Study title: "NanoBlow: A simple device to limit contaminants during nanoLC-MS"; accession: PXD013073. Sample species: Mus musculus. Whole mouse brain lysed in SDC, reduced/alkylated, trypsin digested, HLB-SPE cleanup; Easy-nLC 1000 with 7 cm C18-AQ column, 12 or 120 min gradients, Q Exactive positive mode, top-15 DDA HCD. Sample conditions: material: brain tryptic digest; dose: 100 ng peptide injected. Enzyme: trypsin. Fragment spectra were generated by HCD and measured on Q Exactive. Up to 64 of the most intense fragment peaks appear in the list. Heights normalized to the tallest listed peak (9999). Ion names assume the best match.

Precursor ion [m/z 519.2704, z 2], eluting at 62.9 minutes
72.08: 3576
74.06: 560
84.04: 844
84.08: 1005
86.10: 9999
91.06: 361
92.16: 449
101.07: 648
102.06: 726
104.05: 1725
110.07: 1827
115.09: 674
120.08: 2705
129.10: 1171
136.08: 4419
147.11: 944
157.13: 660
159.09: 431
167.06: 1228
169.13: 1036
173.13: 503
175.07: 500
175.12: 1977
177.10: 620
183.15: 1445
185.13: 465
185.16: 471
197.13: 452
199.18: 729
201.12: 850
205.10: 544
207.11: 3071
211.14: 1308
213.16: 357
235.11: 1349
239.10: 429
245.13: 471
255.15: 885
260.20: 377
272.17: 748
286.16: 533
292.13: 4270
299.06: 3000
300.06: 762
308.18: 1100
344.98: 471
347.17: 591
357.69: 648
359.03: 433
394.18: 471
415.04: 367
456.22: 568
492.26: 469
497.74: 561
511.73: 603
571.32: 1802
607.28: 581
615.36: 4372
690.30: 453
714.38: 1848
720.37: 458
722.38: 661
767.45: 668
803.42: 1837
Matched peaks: y1 175.12; y2 272.17; y5 615.36; y5^2 308.18; y7 803.42; b2 235.11; b3 292.13; y2-NH3 255.15; a2 207.11; int VP-CO 169.13; int VP 197.13; int PF 245.13; V immonium 72.08; M immonium 104.05; F immonium 120.08; Y immonium 136.08
Rank 1: AYGMPFVPR
How sure: high
Calculated mass: 1036.5164 Da
Matched intensity: 42%
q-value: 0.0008
Protein match: Apical junction component 1 homolog (Ajm1, A2AJA9)
Protein positions: 351-359
Residues the ladder does not order: A1-Y2, P5-V7